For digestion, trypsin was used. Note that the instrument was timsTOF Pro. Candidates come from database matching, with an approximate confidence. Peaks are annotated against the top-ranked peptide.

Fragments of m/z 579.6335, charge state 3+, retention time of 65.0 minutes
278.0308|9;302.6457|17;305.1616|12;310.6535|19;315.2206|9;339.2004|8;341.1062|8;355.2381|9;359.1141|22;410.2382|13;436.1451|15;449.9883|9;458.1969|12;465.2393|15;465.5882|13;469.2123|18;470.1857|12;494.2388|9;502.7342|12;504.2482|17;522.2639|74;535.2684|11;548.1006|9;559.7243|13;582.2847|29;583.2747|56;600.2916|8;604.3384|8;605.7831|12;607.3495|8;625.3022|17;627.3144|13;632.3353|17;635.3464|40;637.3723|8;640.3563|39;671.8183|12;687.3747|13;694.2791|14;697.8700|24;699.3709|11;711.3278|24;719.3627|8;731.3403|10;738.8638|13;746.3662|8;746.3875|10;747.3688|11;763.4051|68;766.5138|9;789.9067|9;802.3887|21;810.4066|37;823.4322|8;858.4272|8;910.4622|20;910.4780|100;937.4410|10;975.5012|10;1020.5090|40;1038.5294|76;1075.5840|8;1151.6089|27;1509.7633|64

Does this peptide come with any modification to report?
Negative.

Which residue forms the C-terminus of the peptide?
Arginine, written R.

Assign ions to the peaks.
{"522.2639": "y4", "635.3464": "y5", "763.4051": "y6", "910.4780": "y7", "1038.5294": "y8", "1151.6089": "y9", "640.3563": "y10^2+", "697.8700": "y11^2+", "1509.7633": "y12", "699.3709": "b6", "305.1616": "y2-NH3", "504.2482": "y4-H2O", "746.3875": "y6-NH3", "1020.5090": "y8-H2O"}

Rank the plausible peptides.
VQDDKLQFQLEAFR, 99%

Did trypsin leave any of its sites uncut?
The sequence shows 1: after K5.